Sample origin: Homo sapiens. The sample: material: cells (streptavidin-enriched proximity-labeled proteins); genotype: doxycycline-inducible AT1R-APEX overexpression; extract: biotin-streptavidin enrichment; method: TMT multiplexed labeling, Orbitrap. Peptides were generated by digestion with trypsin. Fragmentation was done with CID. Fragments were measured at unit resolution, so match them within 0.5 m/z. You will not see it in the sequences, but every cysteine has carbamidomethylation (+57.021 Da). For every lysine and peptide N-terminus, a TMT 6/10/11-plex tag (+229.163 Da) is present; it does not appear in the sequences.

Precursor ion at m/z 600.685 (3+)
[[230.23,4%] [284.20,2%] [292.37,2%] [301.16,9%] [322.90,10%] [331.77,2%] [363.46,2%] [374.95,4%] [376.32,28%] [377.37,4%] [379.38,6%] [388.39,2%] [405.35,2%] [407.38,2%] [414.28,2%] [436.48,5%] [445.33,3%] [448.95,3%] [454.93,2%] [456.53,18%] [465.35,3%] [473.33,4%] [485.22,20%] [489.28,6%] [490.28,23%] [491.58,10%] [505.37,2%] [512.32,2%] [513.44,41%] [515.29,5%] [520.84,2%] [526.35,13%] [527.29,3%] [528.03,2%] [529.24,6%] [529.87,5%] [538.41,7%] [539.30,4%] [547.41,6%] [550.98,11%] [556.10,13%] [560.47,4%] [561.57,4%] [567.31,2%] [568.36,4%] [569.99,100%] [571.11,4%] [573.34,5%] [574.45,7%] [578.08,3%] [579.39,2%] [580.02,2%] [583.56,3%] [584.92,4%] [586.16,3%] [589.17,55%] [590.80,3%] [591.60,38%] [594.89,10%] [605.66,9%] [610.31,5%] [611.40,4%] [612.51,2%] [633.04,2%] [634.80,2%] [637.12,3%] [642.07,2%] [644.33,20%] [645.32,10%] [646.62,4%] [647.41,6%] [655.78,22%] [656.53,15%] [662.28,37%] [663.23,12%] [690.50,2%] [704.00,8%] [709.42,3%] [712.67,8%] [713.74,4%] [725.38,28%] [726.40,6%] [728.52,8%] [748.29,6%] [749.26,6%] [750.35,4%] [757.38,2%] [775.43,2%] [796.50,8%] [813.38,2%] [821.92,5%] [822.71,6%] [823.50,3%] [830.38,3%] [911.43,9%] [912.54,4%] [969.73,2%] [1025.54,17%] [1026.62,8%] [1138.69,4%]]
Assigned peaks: y1 = 376.32, y1 iso1 = 377.37, b6++ = 456.53, y2 = 490.28, b7++ = 513.44, b3 = 515.29, b8++ = 569.99, y3 = 591.60, b9++ = 605.66, y4-H2O = 644.33, y4-H2O iso1 = 645.32, b10++ = 655.78, y4 = 662.28, y4 iso1 = 663.23, b11-H2O++ = 704.00, b5 = 725.38, b5 iso1 = 726.40, y5 = 775.43, b6 = 911.43, b6 iso1 = 912.54, b7 = 1025.54, b7 iso1 = 1026.62, b8 = 1138.69
Candidate: GIDPIWNIATNK, probability 0.99
Formula: C77[13C]8H136N18[15N]2O22
Calculated mass: 1799.0347 Da
Intensity explained: 52%
Protein: V-type proton ATPase 116 kDa subunit a 1 (ATP6V0A1, Q93050)
Location: 517-528
Species: Homo sapiens
Measured neutral mass: 1799.033 Da
Stretches of unproven order: G1-D3, P4-I5